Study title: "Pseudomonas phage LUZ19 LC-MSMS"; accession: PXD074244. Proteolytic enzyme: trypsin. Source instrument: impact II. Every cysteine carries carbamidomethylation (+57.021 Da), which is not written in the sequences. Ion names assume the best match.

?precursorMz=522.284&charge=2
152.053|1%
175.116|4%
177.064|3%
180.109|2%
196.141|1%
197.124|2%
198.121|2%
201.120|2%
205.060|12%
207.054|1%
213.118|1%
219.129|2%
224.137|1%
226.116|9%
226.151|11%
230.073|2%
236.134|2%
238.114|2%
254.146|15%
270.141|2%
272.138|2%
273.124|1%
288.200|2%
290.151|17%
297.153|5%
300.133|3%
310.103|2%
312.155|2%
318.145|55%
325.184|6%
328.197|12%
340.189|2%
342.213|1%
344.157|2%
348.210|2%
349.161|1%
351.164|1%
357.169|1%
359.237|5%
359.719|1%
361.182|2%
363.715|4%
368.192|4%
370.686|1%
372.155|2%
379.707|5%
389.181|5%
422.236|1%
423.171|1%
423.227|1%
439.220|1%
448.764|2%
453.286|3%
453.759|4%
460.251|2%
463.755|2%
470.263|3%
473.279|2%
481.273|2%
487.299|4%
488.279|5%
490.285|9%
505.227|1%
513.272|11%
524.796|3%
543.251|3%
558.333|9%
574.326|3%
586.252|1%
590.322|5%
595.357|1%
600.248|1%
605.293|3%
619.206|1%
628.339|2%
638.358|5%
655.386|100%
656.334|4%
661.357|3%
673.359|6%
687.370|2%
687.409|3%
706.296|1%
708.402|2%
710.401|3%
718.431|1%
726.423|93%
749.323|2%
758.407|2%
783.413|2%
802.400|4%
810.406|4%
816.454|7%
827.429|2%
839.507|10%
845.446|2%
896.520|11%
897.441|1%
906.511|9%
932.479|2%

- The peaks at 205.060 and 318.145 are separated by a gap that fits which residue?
  gap=113.085; residue=leucine or isoleucine (L/I); residue mass=113.084

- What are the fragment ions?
  175.116 y1 +R; 288.200 y2 +L; 359.237 y3 +A; 487.299 y4 +Q; 558.333 y5 +A; 655.386 y6 +P; 328.197 y6²⁺; 726.423 y7 +A; 363.715 y7²⁺; 839.507 y8 +I; 896.520 y9 +G; 448.764 y9²⁺; 205.060 b2 +M[+15.9949]G; 318.145 b3 +I; 389.181 b4 +A; 342.213 y3-NH3; 470.263 y4-NH3; 638.358 y6-NH3; 254.146 b3-CH4SO; 300.133 b3-H2O; 325.184 b4-CH4SO; 422.236 b5-CH4SO; 290.151 a3; 490.285 prec-CH4SO²⁺; 513.272 prec-H2O²⁺; 297.153 internal PAQ; 368.192 internal APAQ; 481.273 internal PAQAL

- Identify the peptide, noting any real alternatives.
  1. M[+15.9949]GIAPAQALR	99%
Probably co-isolated: LSSPATLNSR (2+), giving 590.322 y5; 661.357 y6; 758.407 y7; 845.446 y8